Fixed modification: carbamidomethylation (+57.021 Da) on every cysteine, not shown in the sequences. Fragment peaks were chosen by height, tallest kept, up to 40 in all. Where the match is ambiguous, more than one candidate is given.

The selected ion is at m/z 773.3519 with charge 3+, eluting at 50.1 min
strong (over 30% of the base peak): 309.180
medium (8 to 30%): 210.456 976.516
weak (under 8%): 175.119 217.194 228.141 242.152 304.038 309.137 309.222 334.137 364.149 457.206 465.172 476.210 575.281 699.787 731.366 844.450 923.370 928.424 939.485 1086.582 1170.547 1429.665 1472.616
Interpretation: EGFEGAM(ox)NEHNIEIGVVGEDR
Estimated confidence: fairly high
Chemical formula: C96H148N28O37S
Intensity explained: 12%
Bond coverage: 8 of 20
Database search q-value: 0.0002
Measured neutral mass: 2317.034 Da
Stretches of unproven order: E1-F3, G5-N11, I12-E13, G15-V16, G18-D20
Peak annotations: 731.37: y7 | 575.28: y5 | 928.42: y17++ | 175.12: y1 | 844.45: y8 | 334.14: b3 | 476.21: y4 | 1086.58: y10

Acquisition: The analysed material came from Toxoplasma gondii. The protease used was trypsin. These spectra were measured on Q Exactive HF.